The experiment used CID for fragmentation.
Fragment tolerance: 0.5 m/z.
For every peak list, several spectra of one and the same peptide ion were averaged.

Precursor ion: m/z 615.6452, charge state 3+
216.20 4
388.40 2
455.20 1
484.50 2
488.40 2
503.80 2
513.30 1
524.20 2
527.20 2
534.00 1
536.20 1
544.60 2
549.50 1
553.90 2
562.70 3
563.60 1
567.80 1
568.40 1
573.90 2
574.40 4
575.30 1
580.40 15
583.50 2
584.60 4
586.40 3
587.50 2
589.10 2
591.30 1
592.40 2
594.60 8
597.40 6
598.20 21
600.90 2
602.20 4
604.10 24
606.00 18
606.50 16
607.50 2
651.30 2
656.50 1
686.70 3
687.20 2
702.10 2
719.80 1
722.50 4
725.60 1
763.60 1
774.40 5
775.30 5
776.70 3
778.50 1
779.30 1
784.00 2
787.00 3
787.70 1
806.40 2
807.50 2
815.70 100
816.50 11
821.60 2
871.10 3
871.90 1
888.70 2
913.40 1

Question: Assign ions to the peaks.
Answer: {"y7++": 388.40, "y8+": 888.70, "y11++": 651.30, "y13++": 722.50, "y14++": 787.00, "y15++": 815.70, "b2+": 216.20, "b15++": 821.60}

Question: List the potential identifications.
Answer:
- SQGEAAHEM(ox)LPTFLIGK, very strong, 99%

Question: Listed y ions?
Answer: y7, y8, y11, y13, y14 and y15.

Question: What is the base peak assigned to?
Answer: For m/z 815.70, the assignment is y15++: the last 15 residues (GEAAHEMLPTFLIGK), charge 2+.

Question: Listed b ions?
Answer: b2 and b15.